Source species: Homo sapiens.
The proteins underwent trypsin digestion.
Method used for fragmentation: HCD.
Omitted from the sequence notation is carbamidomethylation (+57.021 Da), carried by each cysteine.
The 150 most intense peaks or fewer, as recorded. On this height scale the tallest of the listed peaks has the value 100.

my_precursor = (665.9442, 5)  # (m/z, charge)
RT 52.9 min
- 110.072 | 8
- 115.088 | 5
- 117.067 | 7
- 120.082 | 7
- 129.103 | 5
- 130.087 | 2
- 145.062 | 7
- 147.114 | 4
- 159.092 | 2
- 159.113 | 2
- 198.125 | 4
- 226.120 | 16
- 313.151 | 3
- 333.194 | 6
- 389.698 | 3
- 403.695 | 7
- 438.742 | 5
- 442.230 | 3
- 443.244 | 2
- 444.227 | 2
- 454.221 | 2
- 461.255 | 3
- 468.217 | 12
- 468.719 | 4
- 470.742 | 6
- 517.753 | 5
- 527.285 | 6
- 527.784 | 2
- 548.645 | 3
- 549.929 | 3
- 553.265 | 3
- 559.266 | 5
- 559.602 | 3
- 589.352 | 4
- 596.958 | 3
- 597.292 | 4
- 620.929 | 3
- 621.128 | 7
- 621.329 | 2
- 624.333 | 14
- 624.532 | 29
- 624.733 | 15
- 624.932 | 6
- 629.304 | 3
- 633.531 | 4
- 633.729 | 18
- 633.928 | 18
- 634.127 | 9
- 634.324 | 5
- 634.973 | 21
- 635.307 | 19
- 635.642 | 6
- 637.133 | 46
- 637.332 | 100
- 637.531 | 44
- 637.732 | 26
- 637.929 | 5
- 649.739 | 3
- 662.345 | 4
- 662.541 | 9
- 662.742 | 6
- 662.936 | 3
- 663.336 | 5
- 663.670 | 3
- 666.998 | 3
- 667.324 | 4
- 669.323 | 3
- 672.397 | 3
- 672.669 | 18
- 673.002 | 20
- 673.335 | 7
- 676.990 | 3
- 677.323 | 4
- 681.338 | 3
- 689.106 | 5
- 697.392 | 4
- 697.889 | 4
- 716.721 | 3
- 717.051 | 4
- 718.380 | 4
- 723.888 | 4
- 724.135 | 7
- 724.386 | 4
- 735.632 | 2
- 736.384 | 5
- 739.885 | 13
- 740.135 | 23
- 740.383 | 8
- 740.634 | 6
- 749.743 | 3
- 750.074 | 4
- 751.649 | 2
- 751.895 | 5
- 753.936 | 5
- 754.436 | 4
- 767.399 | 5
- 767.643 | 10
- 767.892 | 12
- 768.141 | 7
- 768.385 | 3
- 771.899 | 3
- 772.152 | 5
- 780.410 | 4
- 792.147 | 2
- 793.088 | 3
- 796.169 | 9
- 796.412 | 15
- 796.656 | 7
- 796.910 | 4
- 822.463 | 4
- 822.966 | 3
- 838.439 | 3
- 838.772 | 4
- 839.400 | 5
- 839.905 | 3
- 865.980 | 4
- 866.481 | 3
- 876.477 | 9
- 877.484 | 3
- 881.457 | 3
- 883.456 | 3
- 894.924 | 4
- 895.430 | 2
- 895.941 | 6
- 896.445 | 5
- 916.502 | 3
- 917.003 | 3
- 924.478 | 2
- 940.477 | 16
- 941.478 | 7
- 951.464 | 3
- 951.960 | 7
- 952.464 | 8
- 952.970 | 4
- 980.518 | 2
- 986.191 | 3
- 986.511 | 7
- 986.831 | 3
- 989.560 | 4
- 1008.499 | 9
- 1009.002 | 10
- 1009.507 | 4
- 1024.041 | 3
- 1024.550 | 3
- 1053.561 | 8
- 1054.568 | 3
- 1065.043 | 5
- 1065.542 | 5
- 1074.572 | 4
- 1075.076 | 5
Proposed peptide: GSPQSVQEHEVTSQTSHLNLLLGFM[Oxidation]KQWK
Estimated confidence: 99%
Mods: oxidation on M25
Chemical formula: C146H229N41O46S
Matched intensity: 43%
Cleavages seen: 19 of 28
Precursor neutral mass: 3324.685 Da
Fragment matches: 110.07 = imm. H, 117.07 = a2, 120.08 = imm. F, 129.10 = y1-H2O, 130.09 = y1-NH3, 145.06 = b2, 147.11 = y1, 159.09 = imm. W, 333.19 = y2, 438.74 = y7-CH4SO^2, 442.23 = y6^2, 443.24 = y3-H2O, 444.23 = y3-NH3, 461.26 = y3, 470.74 = y7^2, 527.29 = y8^2, 527.78 = y8^2 iso1, 548.65 = y13^3, 589.35 = y4, 637.13 = y27^5, 637.33 = y27^5 iso1, 637.53 = y27^5 iso2, 637.73 = y27^5 iso3, 662.35 = precursor-H2O^5, 662.54 = precursor-NH3^5, 662.74 = precursor-NH3^5 iso1, 662.94 = precursor-NH3^5 iso2, 697.39 = y11^2, 697.89 = y11^2 iso1, 716.72 = y18^3, 717.05 = y18^3 iso1, 736.38 = y5, 749.74 = y19^3, 750.07 = y19^3 iso1, 753.94 = y12^2, 754.44 = y12^2 iso1, 822.46 = y13^2, 822.97 = y13^2 iso1, 838.44 = y21^3, 838.77 = y21^3 iso1, 865.98 = y14^2, 866.48 = y14^2 iso1, 876.48 = y7-CH4SO, 877.48 = y7-CH4SO iso1, 881.46 = y22^3, 883.46 = y6, 916.50 = y15^2, 917.00 = y15^2 iso1, 940.48 = y7, 941.48 = y7 iso1, 989.56 = y8-CH4SO, 1024.04 = y17^2, 1024.55 = y17^2 iso1, 1053.56 = y8, 1054.57 = y8 iso1, 1074.57 = y18^2, 1075.08 = y18^2 iso1